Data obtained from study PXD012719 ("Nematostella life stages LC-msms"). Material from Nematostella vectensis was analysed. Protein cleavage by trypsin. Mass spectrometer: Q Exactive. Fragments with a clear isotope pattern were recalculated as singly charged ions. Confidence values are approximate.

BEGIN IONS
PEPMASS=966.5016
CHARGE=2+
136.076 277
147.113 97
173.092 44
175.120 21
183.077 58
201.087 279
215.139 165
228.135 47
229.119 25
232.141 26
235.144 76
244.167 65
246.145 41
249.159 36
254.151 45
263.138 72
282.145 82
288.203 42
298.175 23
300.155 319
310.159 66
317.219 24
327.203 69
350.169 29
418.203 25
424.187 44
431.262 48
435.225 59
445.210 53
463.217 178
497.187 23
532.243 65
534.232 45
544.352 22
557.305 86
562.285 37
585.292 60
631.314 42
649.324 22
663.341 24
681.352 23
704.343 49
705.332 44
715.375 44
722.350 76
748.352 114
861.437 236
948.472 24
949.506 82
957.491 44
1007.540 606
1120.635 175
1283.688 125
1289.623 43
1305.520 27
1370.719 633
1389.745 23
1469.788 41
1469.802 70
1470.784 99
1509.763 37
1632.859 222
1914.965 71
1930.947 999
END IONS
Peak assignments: 147.11 (y1 +K); 681.35 (y5); 1007.54 (y8 +PTK); 1120.64 (y9 +L); 1283.69 (y10 +Y); 1370.72 (y11 +S); 1469.79 (y12 +V); 1632.86 (y13 +Y); 201.09 (b2 +EA); 300.16 (b3 +V); 463.22 (b4 +Y); 562.29 (b5 +V); 649.32 (b6 +S); 663.34 (y5-H2O); 183.08 (b2-H2O); 282.15 (b3-H2O); 445.21 (b4-H2O); 631.31 (b6-H2O); 173.09 (a2); 435.23 (a4); 957.49 (parent-H2O²⁺); 235.14 (internal VY-CO); 263.14 (internal VY); 327.20 (internal PTK); 350.17 (internal YVS); 585.29 (internal PTKEE); 748.35 (internal PTKEEY); 136.08 (immonium Y)
ID: EAVYVSYLPTKEEYIK
Reliability: high
Modifications: none
Molecular formula: C91H138N18O28
Theoretical neutral mass: 1930.9928 Da
Observed mass: 1930.989 Da
Order not shown by the fragments: E1-A2, P9-K11, E12-I15